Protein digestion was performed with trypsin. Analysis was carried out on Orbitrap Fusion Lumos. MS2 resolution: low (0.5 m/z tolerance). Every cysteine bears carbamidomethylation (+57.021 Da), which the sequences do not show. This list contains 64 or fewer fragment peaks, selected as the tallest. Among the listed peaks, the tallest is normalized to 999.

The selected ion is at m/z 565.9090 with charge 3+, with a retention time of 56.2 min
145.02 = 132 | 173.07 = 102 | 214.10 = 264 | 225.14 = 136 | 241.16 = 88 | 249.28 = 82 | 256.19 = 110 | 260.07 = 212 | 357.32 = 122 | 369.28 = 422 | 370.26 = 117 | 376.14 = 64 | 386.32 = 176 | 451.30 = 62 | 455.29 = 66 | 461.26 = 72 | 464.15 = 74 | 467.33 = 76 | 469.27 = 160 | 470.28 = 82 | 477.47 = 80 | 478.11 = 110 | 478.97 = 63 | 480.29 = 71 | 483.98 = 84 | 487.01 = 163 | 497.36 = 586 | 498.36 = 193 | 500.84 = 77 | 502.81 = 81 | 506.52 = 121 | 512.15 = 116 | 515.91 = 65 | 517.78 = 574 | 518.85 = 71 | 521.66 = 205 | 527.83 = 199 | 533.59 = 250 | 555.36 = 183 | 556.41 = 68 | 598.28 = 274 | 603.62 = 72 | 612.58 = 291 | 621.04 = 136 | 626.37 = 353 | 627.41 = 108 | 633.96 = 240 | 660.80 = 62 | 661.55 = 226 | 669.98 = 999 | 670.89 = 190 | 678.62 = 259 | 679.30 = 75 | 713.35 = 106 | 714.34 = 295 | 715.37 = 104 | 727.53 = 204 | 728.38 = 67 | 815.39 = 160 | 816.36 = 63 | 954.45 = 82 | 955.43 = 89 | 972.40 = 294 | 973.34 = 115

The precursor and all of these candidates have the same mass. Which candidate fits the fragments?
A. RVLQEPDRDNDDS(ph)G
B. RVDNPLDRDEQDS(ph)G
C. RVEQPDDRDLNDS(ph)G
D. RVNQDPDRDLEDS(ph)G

Chosen: A (RVLQEPDRDNDDS(ph)G). Matched b and y ions stand at 11 for A, 5 for B, 6 for C and 8 for D.

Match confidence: 0.99
Fragment matches: 145.02 [y(2)-H3PO4] | 225.14 [y(2)-H2O] | 249.28 [b(4)++] | 256.19 [b(2)] | 260.07 [y(3)-H3PO4] | 369.28 [b(3)] | 370.26 [b(3) 13C] | 480.29 [b(4)-NH3] | 487.01 [y(8)++ or y(9)-H3PO4++] | 497.36 [b(4)] | 498.36 [b(4) 13C] | 533.59 [precursor-H3PO4+++] | 555.36 [b(9)++] | 612.58 [b(10)++] | 626.37 [b(5)] | 627.41 [b(5) 13C] | 660.80 [b(11)-H2O++] | 669.98 [b(11)++] | 727.53 [b(12)++] | 972.40 [y(9)-H3PO4]